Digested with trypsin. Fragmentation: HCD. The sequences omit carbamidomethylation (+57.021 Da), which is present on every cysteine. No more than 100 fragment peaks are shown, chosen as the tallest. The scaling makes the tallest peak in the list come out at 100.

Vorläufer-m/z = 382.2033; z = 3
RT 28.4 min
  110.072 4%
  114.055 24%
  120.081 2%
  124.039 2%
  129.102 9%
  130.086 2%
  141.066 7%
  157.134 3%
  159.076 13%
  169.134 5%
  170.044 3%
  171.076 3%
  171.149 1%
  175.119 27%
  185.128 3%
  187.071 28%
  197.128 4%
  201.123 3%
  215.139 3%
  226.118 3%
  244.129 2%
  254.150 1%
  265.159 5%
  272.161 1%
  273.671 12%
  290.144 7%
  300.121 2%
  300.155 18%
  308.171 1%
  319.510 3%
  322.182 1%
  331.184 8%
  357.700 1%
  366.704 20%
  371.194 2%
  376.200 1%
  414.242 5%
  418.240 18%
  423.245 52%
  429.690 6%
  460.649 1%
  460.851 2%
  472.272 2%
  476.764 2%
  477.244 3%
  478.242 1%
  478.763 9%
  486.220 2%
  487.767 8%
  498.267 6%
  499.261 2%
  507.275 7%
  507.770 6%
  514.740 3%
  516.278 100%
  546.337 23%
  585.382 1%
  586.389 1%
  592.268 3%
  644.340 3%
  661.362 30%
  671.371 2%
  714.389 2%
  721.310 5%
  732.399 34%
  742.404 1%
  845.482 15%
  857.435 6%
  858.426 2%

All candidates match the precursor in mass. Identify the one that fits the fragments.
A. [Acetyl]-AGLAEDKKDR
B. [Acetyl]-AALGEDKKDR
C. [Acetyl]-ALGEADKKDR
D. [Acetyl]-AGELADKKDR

(D)
b and y ions that find a matching peak: 11 for A, 9 for B, 11 for C and 16 for D.

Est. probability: 99%
Peak labels: 516.278: y9++; 423.245: y7++; 732.399: y6; 661.362: y5; 187.071: internal GE; 175.119: y1; 114.055: b1; 546.337: y4; 366.704: y6++; 418.240: y3; 300.155: internal GEL; 845.482: y7; 159.076: internal GE-CO; 273.671: y4++; 478.763: y8-H2O++; 487.767: y8++; 331.184: y5++; 507.275: y9-H2O++; 290.144: y2; 507.770: y9-NH3++; 265.159: y4-NH3++; 414.242: y7-H2O++; 171.076: b2; 157.134: internal LA-CO; 185.128: internal LA; 644.340: y5-NH3; 244.129: internal DK; 371.194: internal GELA; 300.121: b3; 714.389: y6-H2O; 376.200: precursor-H2O+++; 357.700: y6-H2O++; 322.182: y5-H2O++